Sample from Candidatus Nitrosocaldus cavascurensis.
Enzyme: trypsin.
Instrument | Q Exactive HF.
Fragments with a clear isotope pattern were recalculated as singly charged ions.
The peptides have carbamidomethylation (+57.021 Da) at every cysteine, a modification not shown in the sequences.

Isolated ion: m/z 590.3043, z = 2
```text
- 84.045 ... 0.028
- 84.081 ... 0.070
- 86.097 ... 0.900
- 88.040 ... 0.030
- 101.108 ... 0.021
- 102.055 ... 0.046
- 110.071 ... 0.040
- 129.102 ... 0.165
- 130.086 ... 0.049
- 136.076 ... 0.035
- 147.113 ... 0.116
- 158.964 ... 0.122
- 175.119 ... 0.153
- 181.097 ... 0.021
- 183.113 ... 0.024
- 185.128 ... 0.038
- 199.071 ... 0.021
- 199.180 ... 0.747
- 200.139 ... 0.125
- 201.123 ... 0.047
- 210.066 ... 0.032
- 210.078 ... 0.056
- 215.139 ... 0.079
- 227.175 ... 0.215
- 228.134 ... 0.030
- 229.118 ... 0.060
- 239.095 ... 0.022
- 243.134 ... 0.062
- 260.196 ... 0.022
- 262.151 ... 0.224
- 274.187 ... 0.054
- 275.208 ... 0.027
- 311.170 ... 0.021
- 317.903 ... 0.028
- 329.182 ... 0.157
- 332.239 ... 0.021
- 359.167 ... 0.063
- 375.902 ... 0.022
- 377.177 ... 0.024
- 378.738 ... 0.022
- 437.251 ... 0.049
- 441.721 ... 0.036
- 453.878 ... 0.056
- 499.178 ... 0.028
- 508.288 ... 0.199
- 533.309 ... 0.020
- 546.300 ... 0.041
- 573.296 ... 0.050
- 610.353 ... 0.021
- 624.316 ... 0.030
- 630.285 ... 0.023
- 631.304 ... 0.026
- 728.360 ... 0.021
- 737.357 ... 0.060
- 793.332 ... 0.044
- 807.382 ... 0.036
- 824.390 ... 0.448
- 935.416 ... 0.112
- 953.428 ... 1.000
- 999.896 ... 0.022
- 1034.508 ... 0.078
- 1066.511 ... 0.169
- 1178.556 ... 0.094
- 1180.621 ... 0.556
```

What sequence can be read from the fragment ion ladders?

With a charge of 2+, the precursor at m/z 590.3043 amounts to 1178.594 Da as a neutral molecule.

y series, C-terminal end first, starting from the mass of water plus a proton (19.018):
y1 175.119: +156.101 = R
y2 274.187: +99.068 = V
y3 437.251: +163.064 = Y
y4 508.288: +71.037 = A
y6 737.357: +229.069 = possibly D + N
y7 824.390: +87.033 = S
y8 953.428: +129.038 = E
y9 1066.511: +113.083 = L/I
Subtracting the last y ion from MH+: 113.09 = L/I

Together the steps give LLES{229.069}AYVR, with each open stretch written as its mass. L = Leu or Ile.

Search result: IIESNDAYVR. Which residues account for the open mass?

229.069 Da is ND, whose residues add up to 229.070.
Peptide mass: 1178.593 Da (calculated).

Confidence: 99%
Fragment assignments: y_1 = 175.12, y_2 = 274.19, y_3 = 437.25, y_4 = 508.29, y_6 = 737.36, y_7 = 824.39, y_8 = 953.43, y_9 = 1066.51, b_2 = 227.18, y_8-H2O = 935.42, a_2 = 199.18, int IE-CO = 215.14, int IE = 243.13, immonium E-H2O = 84.05, immonium L/I = 86.10, immonium D = 88.04, immonium E = 102.06, immonium Y = 136.08